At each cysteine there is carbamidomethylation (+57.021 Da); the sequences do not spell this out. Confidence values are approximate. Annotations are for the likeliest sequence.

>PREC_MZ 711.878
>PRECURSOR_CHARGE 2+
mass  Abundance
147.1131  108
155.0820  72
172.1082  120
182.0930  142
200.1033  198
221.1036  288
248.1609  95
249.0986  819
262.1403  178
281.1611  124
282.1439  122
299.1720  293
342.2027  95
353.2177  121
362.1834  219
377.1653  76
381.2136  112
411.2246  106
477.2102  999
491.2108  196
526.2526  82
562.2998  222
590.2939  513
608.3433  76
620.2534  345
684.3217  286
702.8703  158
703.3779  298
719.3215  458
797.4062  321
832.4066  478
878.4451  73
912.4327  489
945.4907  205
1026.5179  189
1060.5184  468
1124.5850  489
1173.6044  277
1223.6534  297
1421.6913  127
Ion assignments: y(1)+ +K = 147.1131, y(2)+ +T = 248.1609, y(3)+ +Y = 411.2246, y(4)+ +D = 526.2526, y(6)+ +GT = 684.3217, y(7)+ +L = 797.4062, y(8)+ +D = 912.4327, y(10)+ +VL = 1124.5850, y(11)+ +V = 1223.6534, b(2)+ +QA = 200.1033, b(3)+ +V = 299.1720, b(2)-H2O+ = 182.0930, b(3)-H2O+ = 281.1611, b(3)-NH3+ = 282.1439, b(4)-NH3+ = 381.2136, b(6)-H2O+ = 608.3433, a(2)+ = 172.1082, precursor-H2O++ = 702.8703, int LDL = 342.2027
Proposed peptide: QAVVLDLGTDYTK (99%)
Formula: C63H103N15O22
Theoretical neutral mass: 1421.7402 Da
Bonds covered: 9 of 12
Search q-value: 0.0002
Order taken from the database: Q1-A2, V4-L5, G8-T9

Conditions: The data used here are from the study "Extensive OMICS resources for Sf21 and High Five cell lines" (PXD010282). Organisms in this study: Spodoptera frugiperda and Trichoplusia ni. The sample: strain: High Five; material: cells; extract: tryptic peptides, high pH reversed-phase prefractionated; method: MaxQuant Andromeda peak list, HCD FTMS. The peptides result from digestion with trypsin. Where isotope peaks gave a fragment's charge, it was converted to its singly charged m/z.